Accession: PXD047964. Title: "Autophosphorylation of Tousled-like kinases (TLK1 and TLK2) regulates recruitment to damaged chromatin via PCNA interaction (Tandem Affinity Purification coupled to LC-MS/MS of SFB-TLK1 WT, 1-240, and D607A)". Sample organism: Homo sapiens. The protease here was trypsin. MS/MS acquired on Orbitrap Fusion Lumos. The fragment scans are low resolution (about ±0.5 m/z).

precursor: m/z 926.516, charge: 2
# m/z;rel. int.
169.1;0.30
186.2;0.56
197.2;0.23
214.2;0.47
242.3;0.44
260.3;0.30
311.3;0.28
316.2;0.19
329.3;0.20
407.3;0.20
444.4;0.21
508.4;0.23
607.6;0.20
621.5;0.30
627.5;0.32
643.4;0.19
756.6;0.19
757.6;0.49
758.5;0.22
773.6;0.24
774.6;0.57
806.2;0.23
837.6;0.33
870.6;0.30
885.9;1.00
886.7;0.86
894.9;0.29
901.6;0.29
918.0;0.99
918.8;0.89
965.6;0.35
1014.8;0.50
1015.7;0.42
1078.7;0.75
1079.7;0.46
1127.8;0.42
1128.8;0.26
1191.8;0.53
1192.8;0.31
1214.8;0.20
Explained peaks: 260.3 y2 +LK; 407.3 y3 +M(+15.99); 508.4 y4 +T; 621.5 y5 +L; 837.6 y7 +TD; 965.6 y8 +Q; 1078.7 y9 +I; 1191.8 y10 +I; 806.2 y13²⁺ +SFK(+57.02); 242.3 b2 +QL; 329.3 b3 +S; 774.6 b6 +FK(+57.02)I; 444.4 b7²⁺ +I; 311.3 b3-H2O; 643.4 b5-H2O; 756.6 b6-H2O; 757.6 b6-NH3; 870.6 b7-NH3; 1214.8 b10-NH3; 214.2 a2; 918.0 p-H2O²⁺; 758.5 b6-NH3 13C; 1079.7 y9 13C; 1192.8 y10 13C
Match: QLSFK(+57.02)IIQTDLTM(+15.99)LK 70%
Observed mass: 1851.017 Da